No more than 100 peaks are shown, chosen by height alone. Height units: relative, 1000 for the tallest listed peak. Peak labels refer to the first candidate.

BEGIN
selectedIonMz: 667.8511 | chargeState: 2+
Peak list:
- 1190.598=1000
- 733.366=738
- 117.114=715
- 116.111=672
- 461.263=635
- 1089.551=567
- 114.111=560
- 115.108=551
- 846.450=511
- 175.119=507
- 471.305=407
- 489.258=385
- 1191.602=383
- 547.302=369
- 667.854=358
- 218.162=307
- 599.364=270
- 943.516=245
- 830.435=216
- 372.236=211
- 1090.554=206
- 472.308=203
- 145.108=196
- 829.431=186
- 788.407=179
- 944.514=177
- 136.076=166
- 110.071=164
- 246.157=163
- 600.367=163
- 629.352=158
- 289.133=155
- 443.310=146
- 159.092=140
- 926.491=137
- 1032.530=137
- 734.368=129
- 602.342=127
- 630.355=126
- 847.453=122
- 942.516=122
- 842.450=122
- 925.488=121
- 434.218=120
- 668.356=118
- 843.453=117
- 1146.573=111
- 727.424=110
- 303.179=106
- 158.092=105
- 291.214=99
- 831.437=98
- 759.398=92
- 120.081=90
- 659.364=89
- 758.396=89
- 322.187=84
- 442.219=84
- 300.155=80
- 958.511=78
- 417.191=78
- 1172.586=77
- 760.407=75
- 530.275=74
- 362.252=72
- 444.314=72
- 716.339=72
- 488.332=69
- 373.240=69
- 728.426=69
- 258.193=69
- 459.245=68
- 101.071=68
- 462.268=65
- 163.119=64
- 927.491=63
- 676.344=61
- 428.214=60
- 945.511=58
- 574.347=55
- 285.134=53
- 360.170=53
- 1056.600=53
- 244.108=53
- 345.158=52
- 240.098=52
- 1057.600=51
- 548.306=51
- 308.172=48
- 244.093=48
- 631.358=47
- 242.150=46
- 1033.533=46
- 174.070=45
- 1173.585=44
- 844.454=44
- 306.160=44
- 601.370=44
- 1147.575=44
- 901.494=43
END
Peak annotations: y1+ +R = 175.119, y2+ +M = 306.160, y4+ +GA = 434.218, y5+ +L = 547.302, y6+ +E = 676.344, y7+ +G = 733.366, y8+ +I = 846.450, y9+ +W = 1032.530, y10+ +G = 1089.551, b1+ +(+144.10)-T = 246.157, b2+ +G = 303.179, b3+ +W = 489.258, b4+ +I = 602.342, b5+ +G = 659.364, b6+ +E = 788.407, b7+ +L = 901.494, b8+ +G = 958.511, y1-NH3+ = 158.092, y2-NH3+ = 289.133, y3-NH3+ = 360.170, y4-NH3+ = 417.191, y5-NH3+ = 530.275, y7-NH3+ = 716.339, y8-NH3+ = 829.431, a1+ = 218.162, a3+ = 461.263, a4+ = 574.347, a6+ = 760.407, prec++ = 667.854, int(LGA) = 242.150, int(GW) = 244.108, int(IGE) = 300.155, W immonium = 159.092, whole tag = 145.108, reporter = 114.111, reporter = 115.108, reporter = 116.111, reporter = 117.114, a3+ 13C = 462.268, y5+ 13C = 548.306, prec++ 13C = 668.356, y7+ 13C = 734.368, y8+ 13C = 847.453, y9+ 13C = 1033.533, y10+ 13C = 1090.554
Likeliest peptide: (+144.10)-TGWIGELGAMR
ID confidence: 0.99
Error: -4.3 ppm; Intensity explained: 59%; Species: Mus musculus; Observed mass: 1333.688 Da

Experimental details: Source species: Mus musculus. Recorded for this sample: material: sperm; itraq mix: Cmtm4 knockout and wild type. Digestion of the proteins employed trypsin. Spectrometer: Q Exactive.